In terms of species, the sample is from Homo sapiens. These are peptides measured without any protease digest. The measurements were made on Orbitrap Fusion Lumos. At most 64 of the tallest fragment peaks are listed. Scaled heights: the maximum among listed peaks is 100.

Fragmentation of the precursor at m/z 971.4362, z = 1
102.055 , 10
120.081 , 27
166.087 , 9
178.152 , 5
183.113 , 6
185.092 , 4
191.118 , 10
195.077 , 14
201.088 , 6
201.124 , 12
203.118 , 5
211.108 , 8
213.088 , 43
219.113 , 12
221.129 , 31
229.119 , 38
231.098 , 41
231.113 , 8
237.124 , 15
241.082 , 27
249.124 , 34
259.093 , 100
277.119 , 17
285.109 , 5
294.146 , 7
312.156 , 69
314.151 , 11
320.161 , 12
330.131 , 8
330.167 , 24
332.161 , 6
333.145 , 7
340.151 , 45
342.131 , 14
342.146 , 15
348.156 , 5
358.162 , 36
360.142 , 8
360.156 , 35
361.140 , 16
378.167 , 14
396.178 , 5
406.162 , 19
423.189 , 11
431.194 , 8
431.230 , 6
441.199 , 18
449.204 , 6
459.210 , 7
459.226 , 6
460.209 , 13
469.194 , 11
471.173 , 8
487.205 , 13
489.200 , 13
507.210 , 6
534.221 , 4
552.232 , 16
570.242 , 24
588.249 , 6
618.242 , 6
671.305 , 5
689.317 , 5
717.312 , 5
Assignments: b2 259.09 | a2 231.10 | b3 358.16 | int. ETF-H2O 360.16 | Imm-F 120.08 | a3 330.17 | b5-H2O 570.24 | y2 237.12 | int. ETF 378.17 | b4 487.21 | int. TFA 320.16 | y2-H2O 219.11 | b4-H2O 469.19 | a1 102.06 | y1 166.09 | a4 459.21 | b5 588.25 | int. ETFA 449.20 | b6-H2O 717.31
Top hit: EEVETFAF
Certainty: firm
PTMs: none | Molecular formula: C45H62N8O16 | Calculated mass: 970.4284 Da | Error: +0.6 ppm | Matched intensity: 39% | Cleavages seen: 6 of 7 | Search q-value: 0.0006 | Precursor neutral mass: 970.429 Da